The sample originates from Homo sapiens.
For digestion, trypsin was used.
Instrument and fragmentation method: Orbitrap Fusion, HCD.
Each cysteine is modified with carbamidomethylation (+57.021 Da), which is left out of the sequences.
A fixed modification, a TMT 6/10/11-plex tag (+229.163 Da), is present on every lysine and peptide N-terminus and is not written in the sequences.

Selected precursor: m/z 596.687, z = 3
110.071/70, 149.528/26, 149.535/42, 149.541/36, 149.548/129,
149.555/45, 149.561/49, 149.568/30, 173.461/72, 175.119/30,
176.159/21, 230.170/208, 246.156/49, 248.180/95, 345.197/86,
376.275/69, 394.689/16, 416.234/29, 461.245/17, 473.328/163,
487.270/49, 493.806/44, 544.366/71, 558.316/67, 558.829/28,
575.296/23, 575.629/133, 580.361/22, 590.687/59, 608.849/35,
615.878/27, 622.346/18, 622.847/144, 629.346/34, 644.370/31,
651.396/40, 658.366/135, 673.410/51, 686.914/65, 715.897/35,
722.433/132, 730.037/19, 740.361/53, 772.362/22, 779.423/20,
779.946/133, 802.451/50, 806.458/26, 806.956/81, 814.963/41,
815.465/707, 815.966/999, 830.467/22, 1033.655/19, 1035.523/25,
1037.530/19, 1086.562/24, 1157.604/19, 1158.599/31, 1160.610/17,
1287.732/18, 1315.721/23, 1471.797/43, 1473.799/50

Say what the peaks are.
376.275 y_1, 473.328 y_2, 544.366 y_3, 673.410 y_4, 802.451 y_5, 580.361 y_6^2, 615.878 y_7^2, 651.396 y_8^2, 686.914 y_9^2, 722.433 y_10^2, 345.197 b_1, 416.234 b_2, 487.270 b_3, 629.346 b_5, 493.806 b_6^2, 622.847 b_8^2, 1315.721 b_9, 658.366 b_9^2, 1287.732 a_9, 590.687 precursor-H2O^3, 230.170 tag ion

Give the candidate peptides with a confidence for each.
1. DAAAAKEEAPK 99%

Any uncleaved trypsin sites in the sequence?
No cut occurred after K6, so the count is 1.

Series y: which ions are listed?
y1, y2, y3, y4, y5, y6, y7, y8, y9 and y10.

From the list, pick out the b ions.
b1, b2, b3, b5, b6, b8 and b9.